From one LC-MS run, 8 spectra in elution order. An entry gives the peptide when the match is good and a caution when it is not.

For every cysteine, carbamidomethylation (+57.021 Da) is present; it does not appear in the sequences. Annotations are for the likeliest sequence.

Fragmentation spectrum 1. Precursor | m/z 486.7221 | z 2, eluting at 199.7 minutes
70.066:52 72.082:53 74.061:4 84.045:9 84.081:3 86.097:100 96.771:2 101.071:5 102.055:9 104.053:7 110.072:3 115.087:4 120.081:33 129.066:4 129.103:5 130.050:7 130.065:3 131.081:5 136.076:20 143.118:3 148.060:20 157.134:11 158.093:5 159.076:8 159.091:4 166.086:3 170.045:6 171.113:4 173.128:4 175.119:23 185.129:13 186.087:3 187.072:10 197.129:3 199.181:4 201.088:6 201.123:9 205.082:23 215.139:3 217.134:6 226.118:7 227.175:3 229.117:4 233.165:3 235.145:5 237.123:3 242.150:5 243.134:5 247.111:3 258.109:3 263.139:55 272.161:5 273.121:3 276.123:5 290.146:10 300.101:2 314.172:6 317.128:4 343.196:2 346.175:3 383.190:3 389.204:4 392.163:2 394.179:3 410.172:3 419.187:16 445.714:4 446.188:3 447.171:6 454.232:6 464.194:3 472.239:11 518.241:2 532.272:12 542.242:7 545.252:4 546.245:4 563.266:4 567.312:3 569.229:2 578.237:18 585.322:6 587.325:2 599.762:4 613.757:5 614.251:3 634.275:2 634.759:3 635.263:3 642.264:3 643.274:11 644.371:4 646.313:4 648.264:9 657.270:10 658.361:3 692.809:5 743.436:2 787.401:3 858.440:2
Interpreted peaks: 166.086 y1; 263.139 y2; 410.172 y3; 186.087 b2; 317.128 b3; 464.194 b4; 563.266 b5; 346.175 y3-CH4SO; 392.163 y3-H2O; 300.101 b3-NH3; 446.188 b4-H2O; 447.171 b4-NH3; 545.252 b5-H2O; 101.071 a1; 158.093 a2; 394.179 int. FVM[Oxidation]; 70.066 immonium P; 72.082 immonium V; 84.045 immonium Q-NH3; 104.053 immonium M; 120.081 immonium F
Possible identities:
* QGMFVM[Oxidation]PF	fair, 80%
* something else	speculative, 20%
Observed mass: 971.430 Da

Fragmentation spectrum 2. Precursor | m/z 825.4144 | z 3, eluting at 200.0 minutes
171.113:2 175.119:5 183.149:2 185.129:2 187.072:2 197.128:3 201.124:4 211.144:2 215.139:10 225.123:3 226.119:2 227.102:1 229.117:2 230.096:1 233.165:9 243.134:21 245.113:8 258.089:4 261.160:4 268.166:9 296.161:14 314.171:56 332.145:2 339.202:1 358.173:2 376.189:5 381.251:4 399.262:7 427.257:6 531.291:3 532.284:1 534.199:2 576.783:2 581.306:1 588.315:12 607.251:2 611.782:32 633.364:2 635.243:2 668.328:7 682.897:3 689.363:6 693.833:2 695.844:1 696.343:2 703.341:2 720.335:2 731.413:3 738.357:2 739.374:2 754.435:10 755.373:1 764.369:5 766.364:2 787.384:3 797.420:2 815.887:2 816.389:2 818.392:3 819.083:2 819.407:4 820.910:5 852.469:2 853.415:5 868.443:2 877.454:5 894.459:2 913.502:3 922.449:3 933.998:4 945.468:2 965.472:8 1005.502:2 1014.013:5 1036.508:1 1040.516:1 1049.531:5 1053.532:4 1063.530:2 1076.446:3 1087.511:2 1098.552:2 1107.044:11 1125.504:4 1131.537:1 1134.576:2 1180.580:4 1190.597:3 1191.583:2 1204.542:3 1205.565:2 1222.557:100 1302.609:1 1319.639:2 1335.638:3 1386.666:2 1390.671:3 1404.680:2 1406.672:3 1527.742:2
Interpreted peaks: 175.119 y1; 581.306 y5; 668.328 y6; 739.374 y7; 853.415 y8; 1053.532 y10; 1190.597 y11; 1319.639 y12; 1390.671 y13; 695.844 y13²⁺; 1527.742 y14; 764.369 y14²⁺; 820.910 y15²⁺; 877.454 y16²⁺; 933.998 y17²⁺; 1014.013 y18²⁺; 1049.531 y19²⁺; 1107.044 y20²⁺; 1180.580 y21²⁺; 787.384 y21³⁺; 261.160 b2; 376.189 b3; 607.251 b5; 720.335 b6; 1036.508 y10-NH3; 1302.609 y12-NH3; 755.373 y14-H2O²⁺; 868.443 y16-H2O²⁺; 1005.502 y18-NH3²⁺; 1040.516 y19-H2O²⁺; 358.173 b3-H2O; 894.459 b16-H2O²⁺; 233.165 a2; 819.083 precursor-H2O³⁺; 819.407 precursor-NH3³⁺; 696.343 y13²⁺ iso1
Possible identities:
* IFDACLILHAEHSLNASTFSAR at M+1	firm, 99%
Share of listed intensity explained: 23%; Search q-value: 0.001; Observed mass: 2473.221 Da (M+1 peak)

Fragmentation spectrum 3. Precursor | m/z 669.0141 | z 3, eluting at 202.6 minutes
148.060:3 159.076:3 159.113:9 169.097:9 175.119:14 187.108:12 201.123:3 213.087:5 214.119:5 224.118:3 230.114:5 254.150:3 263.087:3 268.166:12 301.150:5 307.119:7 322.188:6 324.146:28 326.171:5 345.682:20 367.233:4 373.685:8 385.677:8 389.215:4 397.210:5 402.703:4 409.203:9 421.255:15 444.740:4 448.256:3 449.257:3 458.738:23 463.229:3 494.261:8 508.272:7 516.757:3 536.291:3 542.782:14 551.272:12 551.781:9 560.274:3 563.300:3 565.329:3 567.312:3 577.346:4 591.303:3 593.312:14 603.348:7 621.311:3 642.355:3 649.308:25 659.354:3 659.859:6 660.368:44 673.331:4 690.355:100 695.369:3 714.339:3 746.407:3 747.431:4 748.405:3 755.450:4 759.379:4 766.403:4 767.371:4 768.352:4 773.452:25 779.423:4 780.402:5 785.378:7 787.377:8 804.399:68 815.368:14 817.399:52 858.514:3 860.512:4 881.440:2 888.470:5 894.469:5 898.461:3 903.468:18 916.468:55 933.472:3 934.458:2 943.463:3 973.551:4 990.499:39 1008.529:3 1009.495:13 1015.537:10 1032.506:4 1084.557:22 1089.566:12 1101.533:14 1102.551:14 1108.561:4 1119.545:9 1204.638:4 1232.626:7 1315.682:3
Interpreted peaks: 175.119 y1; 322.188 y2; 421.255 y3; 690.355 y6; 345.682 y6²⁺; 804.399 y7; 402.703 y7²⁺; 903.468 y8; 990.499 y9; 1089.566 y10; 324.146 b2; 916.468 b8; 458.738 b8²⁺; 1015.537 b9; 508.272 b9²⁺; 551.781 b10²⁺; 1315.682 b12; 673.331 y6-NH3; 787.377 y7-NH3; 898.461 b8-H2O; 1084.557 b10-H2O; 542.782 b10-H2O²⁺; 888.470 a8; 159.113 int. VS-CO; 169.097 int. PA; 187.108 int. VS; 214.119 int. VN; 301.150 int. SVN
Possible identities:
* WHPE[Methyl]IPAAVSVNPGDVFR	fair, 75%
* something else	speculative, 25%
Observed mass: 2004.020 Da

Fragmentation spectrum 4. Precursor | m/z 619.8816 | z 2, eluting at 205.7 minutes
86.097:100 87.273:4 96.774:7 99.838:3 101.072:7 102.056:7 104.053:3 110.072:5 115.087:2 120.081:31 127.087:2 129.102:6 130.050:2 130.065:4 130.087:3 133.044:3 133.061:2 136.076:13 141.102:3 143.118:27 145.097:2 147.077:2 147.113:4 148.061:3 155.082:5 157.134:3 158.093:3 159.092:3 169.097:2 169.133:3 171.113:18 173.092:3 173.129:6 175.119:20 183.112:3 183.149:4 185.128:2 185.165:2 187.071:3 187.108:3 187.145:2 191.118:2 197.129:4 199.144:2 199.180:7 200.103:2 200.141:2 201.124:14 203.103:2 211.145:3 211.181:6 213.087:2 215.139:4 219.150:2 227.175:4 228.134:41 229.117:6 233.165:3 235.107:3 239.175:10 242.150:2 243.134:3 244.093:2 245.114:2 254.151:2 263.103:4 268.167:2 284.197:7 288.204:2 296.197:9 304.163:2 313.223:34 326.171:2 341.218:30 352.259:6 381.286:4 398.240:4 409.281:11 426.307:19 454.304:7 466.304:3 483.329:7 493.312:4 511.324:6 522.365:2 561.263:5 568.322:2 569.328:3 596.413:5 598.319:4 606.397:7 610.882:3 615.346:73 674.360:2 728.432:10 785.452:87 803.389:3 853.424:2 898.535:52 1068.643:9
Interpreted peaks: 175.119 y1; 304.163 y2; 615.346 y5; 728.432 y6; 785.452 y7; 898.535 y8; 1068.643 y10; 171.113 b2; 228.134 b3; 341.218 b4; 454.304 b5; 511.324 b6; 158.093 y1-NH3; 598.319 y5-NH3; 493.312 b6-H2O; 606.397 b7-H2O; 143.118 a2; 200.141 a3; 313.223 a4; 426.307 a5; 483.329 a6; 183.149 int. IP-CO; 187.145 int. TL-CO; 197.129 int. TL-H2O; 199.180 int. LL-CO; 211.145 int. IP; 215.139 int. TL; 227.175 int. LL; 243.134 int. LE; 268.167 int. GIP; 284.197 int. LGL; 86.097 immonium L/I; 102.056 immonium E
Possible identities:
* GLGLLGIPTLER	firm, 99%
Mass error: +7.4 ppm; Share of listed intensity explained: 68%; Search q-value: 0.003; Observed mass: 1237.749 Da

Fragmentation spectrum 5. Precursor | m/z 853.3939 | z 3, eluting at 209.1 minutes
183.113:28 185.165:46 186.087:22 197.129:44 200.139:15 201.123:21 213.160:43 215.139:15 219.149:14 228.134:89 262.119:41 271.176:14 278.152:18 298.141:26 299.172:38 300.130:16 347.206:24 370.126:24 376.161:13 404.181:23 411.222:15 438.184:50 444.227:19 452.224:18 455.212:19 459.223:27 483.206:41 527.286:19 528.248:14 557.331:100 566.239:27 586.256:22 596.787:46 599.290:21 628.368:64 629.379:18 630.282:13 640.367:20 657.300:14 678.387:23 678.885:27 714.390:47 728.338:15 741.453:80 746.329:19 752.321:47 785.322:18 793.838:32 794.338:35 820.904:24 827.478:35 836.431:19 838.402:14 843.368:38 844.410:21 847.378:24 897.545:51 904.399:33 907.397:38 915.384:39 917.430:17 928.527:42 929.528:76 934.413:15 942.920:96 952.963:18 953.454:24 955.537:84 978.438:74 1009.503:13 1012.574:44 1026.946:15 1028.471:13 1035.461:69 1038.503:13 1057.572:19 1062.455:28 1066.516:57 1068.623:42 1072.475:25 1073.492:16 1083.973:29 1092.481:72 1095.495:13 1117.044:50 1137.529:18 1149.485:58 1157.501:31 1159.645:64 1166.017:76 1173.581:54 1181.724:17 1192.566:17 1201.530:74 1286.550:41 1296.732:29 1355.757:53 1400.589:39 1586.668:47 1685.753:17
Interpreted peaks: 278.152 y2; 438.184 y3; 566.239 y4; 752.321 y5; 915.384 y6; 1062.455 y7; 1149.485 y8; 1286.550 y9; 1400.589 y10; 1586.668 y11; 793.838 y11²⁺; 843.368 y12²⁺; 907.397 y13²⁺; 942.920 y14²⁺; 978.438 y15²⁺; 1035.461 y16²⁺; 1092.481 y17²⁺; 1166.017 y18²⁺; 228.134 b3; 785.322 y11-NH3²⁺; 934.413 y14-NH3²⁺; 1026.946 y16-NH3²⁺; 1083.973 y17-NH3²⁺; 1157.501 y18-NH3²⁺; 657.300 b7-NH3; 728.338 b8-NH3; 200.139 a3; 847.378 precursor-H2O³⁺; 299.172 int. AQV; 300.130 int. NNA; 376.161 int. FNN; 794.338 y11²⁺ iso1
Possible identities:
* AGVFNNAAQVWNHSFYWQCMK	firm, 99%
Mass error: +7.0 ppm; Share of listed intensity explained: 37%; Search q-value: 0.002; Observed mass: 2557.160 Da

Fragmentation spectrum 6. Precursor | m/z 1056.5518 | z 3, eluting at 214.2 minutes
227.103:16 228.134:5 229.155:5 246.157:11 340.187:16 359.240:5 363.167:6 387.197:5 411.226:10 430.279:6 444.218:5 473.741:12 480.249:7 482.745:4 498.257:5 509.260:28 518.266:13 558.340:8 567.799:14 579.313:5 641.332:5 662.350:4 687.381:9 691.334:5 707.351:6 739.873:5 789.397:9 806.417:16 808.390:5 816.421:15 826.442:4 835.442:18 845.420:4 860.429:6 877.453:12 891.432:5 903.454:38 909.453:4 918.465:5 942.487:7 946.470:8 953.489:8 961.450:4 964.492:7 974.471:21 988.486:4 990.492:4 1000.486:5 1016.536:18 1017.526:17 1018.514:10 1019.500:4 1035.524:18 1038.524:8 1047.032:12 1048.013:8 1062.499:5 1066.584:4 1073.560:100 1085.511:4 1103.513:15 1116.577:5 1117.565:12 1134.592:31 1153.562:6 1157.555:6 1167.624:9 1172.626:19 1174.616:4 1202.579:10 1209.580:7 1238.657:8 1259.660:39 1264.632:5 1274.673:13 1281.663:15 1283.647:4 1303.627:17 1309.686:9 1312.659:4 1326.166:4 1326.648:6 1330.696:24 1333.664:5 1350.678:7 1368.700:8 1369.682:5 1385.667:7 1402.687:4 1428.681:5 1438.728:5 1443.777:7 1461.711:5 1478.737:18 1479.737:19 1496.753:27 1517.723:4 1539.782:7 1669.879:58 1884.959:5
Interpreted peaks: 942.487 y27³⁺; 228.134 b2; 707.351 b6; 806.417 b7; 877.453 b8; 964.492 b9; 482.745 b9²⁺; 1035.524 b10; 518.266 b10²⁺; 1134.592 b11; 567.799 b11²⁺; 1281.663 b12; 641.332 b12²⁺; 1368.700 b13; 1496.753 b14; 918.465 b17²⁺; 789.397 b7-NH3; 860.429 b8-NH3; 946.470 b9-H2O; 473.741 b9-H2O²⁺; 509.260 b10-H2O²⁺; 1116.577 b11-H2O; 1117.565 b11-NH3; 1264.632 b12-NH3; 1350.678 b13-H2O; 1478.737 b14-H2O; 1479.737 b14-NH3; 739.873 b14-H2O²⁺; 340.187 int. PEL; 363.167 int. FSQ; 411.226 int. PELA
Possible identities:
* QVNHDLVASAVFSQPELAGVGLSEETAIER at M+1	good, 90%
Share of listed intensity explained: 32%; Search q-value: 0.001; Observed mass: 3166.634 Da (M+1 peak)

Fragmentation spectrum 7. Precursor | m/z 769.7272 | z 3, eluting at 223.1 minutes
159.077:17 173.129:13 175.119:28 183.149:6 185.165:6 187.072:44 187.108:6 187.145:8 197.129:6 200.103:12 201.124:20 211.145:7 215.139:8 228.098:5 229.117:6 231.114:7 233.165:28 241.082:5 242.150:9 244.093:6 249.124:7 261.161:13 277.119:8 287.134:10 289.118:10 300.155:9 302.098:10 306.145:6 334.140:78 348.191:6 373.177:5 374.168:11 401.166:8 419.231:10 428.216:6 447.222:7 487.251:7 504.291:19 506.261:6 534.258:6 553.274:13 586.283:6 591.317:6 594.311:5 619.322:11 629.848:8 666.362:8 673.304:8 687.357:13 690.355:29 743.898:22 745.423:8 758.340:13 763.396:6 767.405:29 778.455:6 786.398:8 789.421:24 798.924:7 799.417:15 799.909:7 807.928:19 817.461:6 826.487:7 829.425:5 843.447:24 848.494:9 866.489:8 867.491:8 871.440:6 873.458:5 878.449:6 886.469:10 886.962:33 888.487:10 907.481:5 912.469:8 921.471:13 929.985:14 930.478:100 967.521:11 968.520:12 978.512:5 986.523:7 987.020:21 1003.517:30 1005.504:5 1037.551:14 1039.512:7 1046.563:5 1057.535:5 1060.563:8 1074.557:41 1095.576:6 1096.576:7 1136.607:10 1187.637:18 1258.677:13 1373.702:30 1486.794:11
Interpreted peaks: 175.119 y1; 504.291 y4; 1005.504 y9; 886.962 y17²⁺; 930.478 y18²⁺; 987.020 y19²⁺; 1060.563 y20²⁺; 187.072 b2; 334.140 b3; 447.222 b4; 534.258 b5; 786.398 y7-NH3; 878.449 y17-NH3²⁺; 921.471 y18-H2O²⁺; 978.512 y19-NH3²⁺; 1057.535 b21-H2O²⁺; 159.077 a2; 306.145 a3; 419.231 a4; 506.261 a5; 763.396 precursor-H2O³⁺; 242.150 int. ALG; 300.155 int. IDA; 348.191 int. FLS; 428.216 int. QIDA
Possible identities:
* GEFLSP[Oxidation]GQIDALGAMVAESNKR at M+1	tentative, 45%
* GEFLSPGQIDALGAM[Oxidation]VAESNKR at M+1	speculative, 25%
* something else	speculative, 30%
Observed mass: 2306.160 Da (M+1 peak)

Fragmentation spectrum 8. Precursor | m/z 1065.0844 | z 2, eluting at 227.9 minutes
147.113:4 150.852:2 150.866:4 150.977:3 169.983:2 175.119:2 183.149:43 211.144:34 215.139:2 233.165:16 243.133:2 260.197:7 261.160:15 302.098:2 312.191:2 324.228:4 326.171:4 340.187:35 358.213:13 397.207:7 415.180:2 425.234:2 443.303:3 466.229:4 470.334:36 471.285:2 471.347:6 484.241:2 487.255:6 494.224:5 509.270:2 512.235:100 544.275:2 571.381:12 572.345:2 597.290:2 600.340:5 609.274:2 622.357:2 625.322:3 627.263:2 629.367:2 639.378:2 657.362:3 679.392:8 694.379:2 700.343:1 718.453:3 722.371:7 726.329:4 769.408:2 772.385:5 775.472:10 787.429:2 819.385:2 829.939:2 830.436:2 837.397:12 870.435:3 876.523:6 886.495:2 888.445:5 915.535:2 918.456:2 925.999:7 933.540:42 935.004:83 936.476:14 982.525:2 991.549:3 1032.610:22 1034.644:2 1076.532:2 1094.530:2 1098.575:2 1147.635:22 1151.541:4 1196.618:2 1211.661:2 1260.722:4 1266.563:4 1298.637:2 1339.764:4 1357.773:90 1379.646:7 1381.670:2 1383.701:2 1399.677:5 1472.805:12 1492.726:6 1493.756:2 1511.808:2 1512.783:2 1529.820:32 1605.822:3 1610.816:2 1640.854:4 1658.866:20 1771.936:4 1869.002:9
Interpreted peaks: 147.113 y1; 260.197 y2; 470.334 y4; 571.381 y5; 718.453 y6; 775.472 y7; 876.523 y8; 933.540 y9; 1032.610 y10; 1147.635 y11; 1260.722 y12; 1357.773 y13; 679.392 y13²⁺; 1472.805 y14; 1529.820 y15; 1658.866 y16; 829.939 y16²⁺; 1771.936 y17; 1869.002 y18; 935.004 y18²⁺; 991.549 y19²⁺; 261.160 b2; 358.213 b3; 600.340 b5; 657.362 b6; 772.385 b7; 982.525 b9; 1196.618 b11; 915.535 y9-H2O; 1339.764 y13-H2O; 1511.808 y15-H2O; 1512.783 y15-NH3; 1640.854 y16-H2O; 925.999 y18-H2O²⁺; 233.165 a2; 572.345 a5; 629.367 a6; 183.149 int. LP-CO; 211.144 int. LP; 215.139 int. IE-CO; 243.133 int. IE; 302.098 int. EGD; 312.191 int. TPL; 324.228 int. LPI; 326.171 int. DPI; 340.187 int. PIE; 397.207 int. PIEG; 415.180 int. IEGD; 512.235 int. PIEGD; 830.436 y16²⁺ iso1
Possible identities:
* FLPIEGDPIDVGTGFTPLLK	firm, 99%
Mass error: +4.1 ppm; Share of listed intensity explained: 82%; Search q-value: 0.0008; Observed mass: 2128.154 Da

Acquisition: Cleaved with trypsin. Mass spectrometer Q Exactive, fragmentation HCD.